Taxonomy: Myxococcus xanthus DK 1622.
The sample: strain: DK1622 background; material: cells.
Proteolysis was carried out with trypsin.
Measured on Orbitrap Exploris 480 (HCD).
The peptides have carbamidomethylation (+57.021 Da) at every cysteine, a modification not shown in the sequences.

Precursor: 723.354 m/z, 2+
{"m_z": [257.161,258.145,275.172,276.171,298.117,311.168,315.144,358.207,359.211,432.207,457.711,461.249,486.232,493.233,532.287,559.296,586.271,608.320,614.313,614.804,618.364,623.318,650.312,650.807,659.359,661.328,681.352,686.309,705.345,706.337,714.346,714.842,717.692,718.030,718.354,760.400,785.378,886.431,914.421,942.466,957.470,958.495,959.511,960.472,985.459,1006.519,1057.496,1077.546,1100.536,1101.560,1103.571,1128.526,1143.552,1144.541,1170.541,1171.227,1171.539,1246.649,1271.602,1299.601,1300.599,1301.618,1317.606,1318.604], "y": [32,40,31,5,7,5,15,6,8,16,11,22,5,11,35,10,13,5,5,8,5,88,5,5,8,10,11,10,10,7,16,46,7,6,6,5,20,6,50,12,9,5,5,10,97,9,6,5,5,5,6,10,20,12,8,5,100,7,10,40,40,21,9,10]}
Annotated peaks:
m/z 275.172: y2
m/z 461.249: y3
m/z 532.287: y4
m/z 661.328: y5
m/z 760.400: y6
m/z 960.472: y8
m/z 623.318: y10^2+
m/z 486.232: b4
m/z 686.309: b6
m/z 785.378: b7
m/z 914.421: b8
m/z 457.711: b8^2+
m/z 985.459: b9
m/z 493.233: b9^2+
m/z 1171.539: b10
m/z 586.271: b10^2+
m/z 1299.601: b11
m/z 650.312: b11^2+
m/z 257.161: y2-18
m/z 258.145: y2-17
m/z 942.466: y8-18
m/z 614.313: y10-18^2+
m/z 614.804: y10-17^2+
m/z 886.431: a8
m/z 957.470: a9
m/z 1271.602: a11
m/z 714.346: p-18^2+
m/z 714.842: p-17^2+
m/z 315.144: internal WQ
m/z 1300.599: b11 13C
Top candidate: AEERAEVEAWQK, confident
Modified residues: none; Elemental formula: C62H96N18O22; Explained intensity: 74%; Backbone bonds with an ion: 8 of 11; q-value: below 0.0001; Protein: Ribosomal protein S1 family protein (MXAN_3559, Q1D6H1); Protein positions: 513-524; Measured neutral mass: 1444.693 Da; Order taken from the database: A1-E2, E3-R4, A5-E6